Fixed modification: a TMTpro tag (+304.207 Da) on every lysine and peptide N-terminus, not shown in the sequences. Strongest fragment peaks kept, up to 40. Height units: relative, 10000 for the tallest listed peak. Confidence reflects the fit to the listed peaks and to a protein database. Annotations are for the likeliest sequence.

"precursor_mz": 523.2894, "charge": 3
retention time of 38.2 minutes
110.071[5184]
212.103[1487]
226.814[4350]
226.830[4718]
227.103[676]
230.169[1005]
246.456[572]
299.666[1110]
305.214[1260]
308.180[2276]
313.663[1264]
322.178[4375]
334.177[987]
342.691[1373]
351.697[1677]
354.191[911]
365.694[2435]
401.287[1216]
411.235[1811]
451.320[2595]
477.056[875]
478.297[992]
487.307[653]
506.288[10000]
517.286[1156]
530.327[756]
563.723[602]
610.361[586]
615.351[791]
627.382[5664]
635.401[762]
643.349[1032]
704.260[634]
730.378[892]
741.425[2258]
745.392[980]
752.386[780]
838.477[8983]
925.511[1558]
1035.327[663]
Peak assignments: 110.071 is H immonium; 212.103 is int PN; 227.103 is int PE; 305.214 is whole tag; 313.663 is b3-NH3²⁺; 322.178 is b3²⁺; 365.694 is b4²⁺; 401.287 is y3; 478.297 is a2; 506.288 is b2; 517.286 is precursor-H2O³⁺; 530.327 is y4; 610.361 is y5-NH3; 615.351 is a3; 627.382 is y5; 643.349 is b3; 730.378 is b4; 741.425 is y6; 838.477 is y7; 925.511 is y8
Candidate: SNHSPNPEIIR
Posterior probability: 99%
Chemical formula: C61[13C]7H111N19[15N]2O21 | Precursor error: +1.6 ppm | Intensity explained: 64% | Bonds covered: 7 of 10 | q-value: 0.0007 | Protein's organism: Bdellovibrio bacteriovorus | Residues the ladder does not order: S1-N2, I9-R11

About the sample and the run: Species sampled: Bdellovibrio bacteriovorus HD100. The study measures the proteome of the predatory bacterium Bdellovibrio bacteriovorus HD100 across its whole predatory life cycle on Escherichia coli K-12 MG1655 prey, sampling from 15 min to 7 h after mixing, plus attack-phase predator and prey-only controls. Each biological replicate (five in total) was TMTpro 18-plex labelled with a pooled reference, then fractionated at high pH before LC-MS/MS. Sample conditions: strain: HD100 and K-12 MG1655; material: cell pellet; genotype: wild type; medium: Ca/HEPES buffer. Enzymatic digestion was performed using trypsin. Tandem mass spectra were obtained on Orbitrap Fusion Lumos.